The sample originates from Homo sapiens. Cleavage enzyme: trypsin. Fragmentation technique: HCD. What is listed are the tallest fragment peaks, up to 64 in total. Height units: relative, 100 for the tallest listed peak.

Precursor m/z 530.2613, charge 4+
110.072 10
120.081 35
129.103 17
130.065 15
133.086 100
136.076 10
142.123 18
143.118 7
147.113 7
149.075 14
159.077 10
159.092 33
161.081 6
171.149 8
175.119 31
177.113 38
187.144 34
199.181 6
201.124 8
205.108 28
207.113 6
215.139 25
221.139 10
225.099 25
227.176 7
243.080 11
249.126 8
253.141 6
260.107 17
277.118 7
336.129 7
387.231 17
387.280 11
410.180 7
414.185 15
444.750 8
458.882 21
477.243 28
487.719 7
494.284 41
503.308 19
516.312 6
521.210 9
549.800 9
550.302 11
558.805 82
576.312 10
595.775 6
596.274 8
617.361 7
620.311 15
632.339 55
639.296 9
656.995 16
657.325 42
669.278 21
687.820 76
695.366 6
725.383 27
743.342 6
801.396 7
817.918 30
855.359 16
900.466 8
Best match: MQSHGQWFEVDRTEVIR
P(correct): 99%
Mods: none | Elemental formula: C92H140N28O28S | Precursor mass error: +2.3 ppm | Share of listed intensity explained: 39% | Cleavages seen: 10 of 16 | Source protein: Copine-4 (CPNE4, Q96A23) | Location: 52-68 | Protein's organism: Homo sapiens | Measured neutral mass: 2117.016 Da
Interpreted peaks: 110.072: Imm-H, 120.081: Imm-F, 159.092: Imm-W, 175.119: y1, 243.080: b2-NH3, 260.107: b2, 410.180: internal QSHG, 444.750: y7^2, 494.284: y8^2, 516.312: y4, 549.800: y9-H2O^2, 550.302: y9-H2O^2 M+1, 558.805: y9^2, 617.361: y5, 620.311: y15^3, 632.339: y10^2, 669.278: b6, 725.383: y11^2, 817.918: y13^2, 855.359: b7